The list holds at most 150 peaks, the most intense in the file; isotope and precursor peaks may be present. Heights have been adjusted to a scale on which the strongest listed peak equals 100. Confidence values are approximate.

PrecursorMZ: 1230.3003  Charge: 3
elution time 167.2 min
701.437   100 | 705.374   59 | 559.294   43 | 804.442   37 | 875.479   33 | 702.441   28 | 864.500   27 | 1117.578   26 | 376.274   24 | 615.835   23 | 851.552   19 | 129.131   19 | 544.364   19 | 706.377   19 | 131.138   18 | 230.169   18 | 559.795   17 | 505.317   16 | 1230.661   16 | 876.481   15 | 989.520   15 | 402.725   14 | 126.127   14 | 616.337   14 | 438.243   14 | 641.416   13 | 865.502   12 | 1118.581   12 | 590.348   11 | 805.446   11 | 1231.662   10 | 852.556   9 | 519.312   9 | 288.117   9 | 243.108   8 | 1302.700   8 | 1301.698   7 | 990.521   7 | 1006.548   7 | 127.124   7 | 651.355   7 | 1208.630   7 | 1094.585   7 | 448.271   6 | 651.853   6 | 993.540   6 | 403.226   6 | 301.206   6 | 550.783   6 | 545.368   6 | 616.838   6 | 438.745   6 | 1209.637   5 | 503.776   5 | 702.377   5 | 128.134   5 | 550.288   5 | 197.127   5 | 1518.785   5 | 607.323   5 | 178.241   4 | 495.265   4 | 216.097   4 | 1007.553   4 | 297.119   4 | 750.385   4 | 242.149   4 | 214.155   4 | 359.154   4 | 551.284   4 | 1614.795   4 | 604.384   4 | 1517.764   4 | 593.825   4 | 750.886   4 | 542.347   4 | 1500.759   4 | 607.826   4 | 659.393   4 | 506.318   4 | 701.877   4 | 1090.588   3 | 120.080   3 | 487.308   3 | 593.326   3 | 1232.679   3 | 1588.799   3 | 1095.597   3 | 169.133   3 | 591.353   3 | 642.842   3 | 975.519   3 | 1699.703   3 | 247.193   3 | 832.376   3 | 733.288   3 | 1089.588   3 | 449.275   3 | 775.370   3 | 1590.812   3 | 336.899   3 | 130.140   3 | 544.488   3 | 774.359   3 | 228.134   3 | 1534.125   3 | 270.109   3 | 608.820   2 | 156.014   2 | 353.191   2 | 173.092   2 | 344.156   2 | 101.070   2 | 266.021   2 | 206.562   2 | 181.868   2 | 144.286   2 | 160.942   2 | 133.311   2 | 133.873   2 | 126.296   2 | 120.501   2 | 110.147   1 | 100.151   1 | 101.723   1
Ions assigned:
- imm(Q), 101.070
- imm(F), 120.080
- tag reporter, 126.127
- tag reporter, 127.124
- tag reporter, 128.134
- tag reporter, 129.131
- tag reporter, 130.140
- tag reporter, 131.138
- internal-PV-28, 169.133
- internal-AT, 173.092
- internal-PV, 197.127
- internal-QL-28, 214.155
- internal-NT, 216.097
- internal-VQ, 228.134
- cleaved tag, 230.169
- internal-QL, 242.149
- internal-NQ, 243.108
- internal-ATD-18, 270.109
- internal-ATD, 288.117
- b1, 301.206
- internal-ATDA, 359.154
- y1, 376.274
- b2, 448.271
- b2 isotope, 449.275
- y2-18, 487.308
- y2, 505.317
- y2 isotope, 506.318
- b3, 519.312
- b4, 590.348
- b4 isotope, 591.353
- y3, 604.384
- y4, 701.437
- y4 isotope, 702.441
- b5, 705.374
- b5 isotope, 706.377
- y11^2+, 750.385
- y11^2+ isotope, 750.886
- b6, 804.442
- b6 isotope, 805.446
- y5, 864.500
- y5 isotope, 865.502
- b7, 875.479
- b7 isotope, 876.481
- b8, 989.520
- b8 isotope, 990.521
- y6, 993.540
- a9, 1089.588
- a9 isotope, 1090.588
- y7, 1094.585
- y7 isotope, 1095.597
- b9, 1117.578
- b9 isotope, 1118.581
- y8, 1208.630
- y8 isotope, 1209.637
- b11, 1301.698
- b11 isotope, 1302.700
- b13-17, 1500.759
- b13, 1517.764
- b14, 1588.799
ID: [TMT6plex]-AFAADVANQLATDAVQIFGGSGFNTEYPVEK[TMT6plex]
Certainty: confident
Also possible: none
Modified residues: a TMT 6/10/11-plex tag on the N-terminus and a TMT 6/10/11-plex tag on K31; Elemental formula: C161[13C]8H256N38[15N]2O52; Calculated monoisotopic mass: 3687.8826 Da; Precursor error: -1.0 ppm; Matched intensity: 64%; Cleavages seen: 21 of 30; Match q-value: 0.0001; Protein: Medium-chain specific acyl-CoA dehydrogenase, mitochondrial (ALDH1A3, A0ABI7Y1A1); Protein's organism: Felis catus; Neutral mass: 3687.879 Da

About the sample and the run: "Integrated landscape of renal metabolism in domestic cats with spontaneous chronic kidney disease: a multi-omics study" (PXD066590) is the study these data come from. Taxonomy: Felis catus. Sample conditions: material: kidney cortex. The digesting enzyme was trypsin. Analysis was carried out on Orbitrap Fusion Lumos.